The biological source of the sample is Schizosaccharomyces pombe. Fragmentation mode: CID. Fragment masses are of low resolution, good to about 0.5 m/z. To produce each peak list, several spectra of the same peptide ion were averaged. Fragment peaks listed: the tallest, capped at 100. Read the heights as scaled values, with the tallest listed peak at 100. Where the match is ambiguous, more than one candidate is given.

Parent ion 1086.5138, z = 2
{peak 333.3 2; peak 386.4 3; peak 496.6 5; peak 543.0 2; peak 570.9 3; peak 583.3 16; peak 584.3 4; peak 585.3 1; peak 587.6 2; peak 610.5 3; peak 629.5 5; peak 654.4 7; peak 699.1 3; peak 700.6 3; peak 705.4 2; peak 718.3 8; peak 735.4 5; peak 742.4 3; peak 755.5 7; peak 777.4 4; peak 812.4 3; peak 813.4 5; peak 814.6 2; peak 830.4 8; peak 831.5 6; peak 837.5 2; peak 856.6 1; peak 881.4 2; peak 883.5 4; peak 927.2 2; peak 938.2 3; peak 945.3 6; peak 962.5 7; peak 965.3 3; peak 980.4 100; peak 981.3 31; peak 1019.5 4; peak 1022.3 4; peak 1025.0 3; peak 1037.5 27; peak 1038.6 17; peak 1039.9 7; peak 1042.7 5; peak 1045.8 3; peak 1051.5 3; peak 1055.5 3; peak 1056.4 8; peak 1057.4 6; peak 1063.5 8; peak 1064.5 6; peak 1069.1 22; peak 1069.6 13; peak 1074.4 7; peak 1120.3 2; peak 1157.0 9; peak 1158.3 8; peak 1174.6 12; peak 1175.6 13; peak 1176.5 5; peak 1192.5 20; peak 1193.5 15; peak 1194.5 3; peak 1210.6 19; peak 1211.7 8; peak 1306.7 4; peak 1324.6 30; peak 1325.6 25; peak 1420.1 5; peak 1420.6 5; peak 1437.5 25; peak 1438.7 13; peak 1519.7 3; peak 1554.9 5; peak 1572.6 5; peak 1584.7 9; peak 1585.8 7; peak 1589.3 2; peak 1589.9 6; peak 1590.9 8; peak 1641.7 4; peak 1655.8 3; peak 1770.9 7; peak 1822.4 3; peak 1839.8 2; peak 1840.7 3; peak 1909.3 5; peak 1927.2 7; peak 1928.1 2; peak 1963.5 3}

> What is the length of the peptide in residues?
20 residues in total.

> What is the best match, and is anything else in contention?
NSSLDAFLNETPQTASYSAR (confidence 99%)

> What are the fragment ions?
mz,ion
583.3,y5
584.3,y5 M+1
654.4,y6
718.3,b7-NH3
735.4,b7
830.4,b8-H2O
883.5,y8
945.3,b9-NH3
980.4,y9
981.3,y9 M+1
1074.4,b10-NH3
1174.6,b11-H2O
1175.6,b11-NH3
1176.5,b11-NH3 M+1
1192.5,b11
1210.6,y11
1211.7,y11 M+1
1306.7,y12-H2O
1324.6,y12
1325.6,y12 M+1
1420.6,y13-NH3
1437.5,y13
1438.7,y13 M+1
1572.6,b15-NH3
1584.7,y14
1585.8,y14 M+1
1655.8,y15
1770.9,y16
1839.8,b17
1840.7,b17 M+1